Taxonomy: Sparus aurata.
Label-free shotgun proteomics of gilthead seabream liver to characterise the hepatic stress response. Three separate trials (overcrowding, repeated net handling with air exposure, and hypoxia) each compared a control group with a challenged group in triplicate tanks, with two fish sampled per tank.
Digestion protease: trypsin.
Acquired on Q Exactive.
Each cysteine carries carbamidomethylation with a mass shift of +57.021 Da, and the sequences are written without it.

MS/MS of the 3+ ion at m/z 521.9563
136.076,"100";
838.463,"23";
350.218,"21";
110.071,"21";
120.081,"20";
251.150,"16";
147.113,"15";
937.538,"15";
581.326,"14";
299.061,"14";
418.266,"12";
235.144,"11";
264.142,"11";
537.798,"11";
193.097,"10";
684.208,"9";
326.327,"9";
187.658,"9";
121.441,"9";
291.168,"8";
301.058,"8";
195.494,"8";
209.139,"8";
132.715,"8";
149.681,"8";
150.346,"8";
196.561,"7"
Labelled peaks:
- y1, 147.113
- y4, 418.266
- y5, 581.326
- y5^2, 291.168
- y8, 838.463
- y9, 937.538
- y10^2, 537.798
- internal-LH, 251.150
- internal-VLH, 350.218
- Imm-H, 110.071
- Imm-Y, 136.076
Candidates, best first:
1. GGYVLHVGTVYGTLK, 90%
PTMs: none
Formula: C73H114N18O20
Error: +0.9 ppm
Matched intensity: 62%
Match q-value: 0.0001